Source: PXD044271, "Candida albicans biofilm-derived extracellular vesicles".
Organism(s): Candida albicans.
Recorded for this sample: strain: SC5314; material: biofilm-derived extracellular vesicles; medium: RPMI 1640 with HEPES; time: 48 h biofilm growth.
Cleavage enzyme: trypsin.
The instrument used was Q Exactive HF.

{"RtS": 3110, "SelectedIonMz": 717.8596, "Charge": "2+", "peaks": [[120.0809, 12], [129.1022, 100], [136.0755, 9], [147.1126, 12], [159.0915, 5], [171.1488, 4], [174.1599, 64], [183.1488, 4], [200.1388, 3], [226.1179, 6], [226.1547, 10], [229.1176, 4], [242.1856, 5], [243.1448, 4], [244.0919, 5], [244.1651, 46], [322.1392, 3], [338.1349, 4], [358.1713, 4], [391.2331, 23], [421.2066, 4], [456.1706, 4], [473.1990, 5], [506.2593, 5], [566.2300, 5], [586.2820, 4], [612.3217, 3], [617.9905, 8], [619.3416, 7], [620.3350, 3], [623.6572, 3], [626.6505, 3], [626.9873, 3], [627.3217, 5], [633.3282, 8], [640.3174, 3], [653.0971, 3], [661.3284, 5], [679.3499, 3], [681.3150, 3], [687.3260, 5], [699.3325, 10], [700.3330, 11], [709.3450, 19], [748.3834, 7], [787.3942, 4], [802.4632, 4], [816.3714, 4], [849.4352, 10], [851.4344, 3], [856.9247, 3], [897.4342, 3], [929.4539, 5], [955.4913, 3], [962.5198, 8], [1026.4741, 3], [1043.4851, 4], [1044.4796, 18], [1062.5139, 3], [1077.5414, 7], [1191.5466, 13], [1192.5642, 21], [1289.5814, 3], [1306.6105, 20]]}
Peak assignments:
120.0809	Imm-F
129.1022	y1-H2O+
147.1126	y1+
226.1179	b2-NH3+
226.1547	y2-H2O+
229.1176	int. DL
243.1448	b2+
244.1651	y2+
358.1713	b3+
391.2331	y3+
456.1706	b4-NH3+
473.1990	b4+
506.2593	y4+
586.2820	b5+
619.3416	y5+
687.3260	b6+
709.3450	parent-NH3++
748.3834	y6+
816.3714	b7+
849.4352	y7+
929.4539	b8+
962.5198	y8+
1026.4741	b9-H2O+
1044.4796	b9+
1077.5414	y9+
1191.5466	b10+
1192.5642	y10+
1289.5814	y11-NH3+
1306.6105	y11+
Hits:
* KNDDLTELDFPK	99%
Modified residues: none; Monoisotopic mass: 1433.7038 Da; Mass error: +0.6 ppm; Cleavages seen: 11 of 11; Protein: Ecm33p (ECM33, A0A1D8PCY4); Residues: 262-273; Taxon: Candida albicans; Observed mass: 1433.705 Da; Cleavage: one end was not made by the enzyme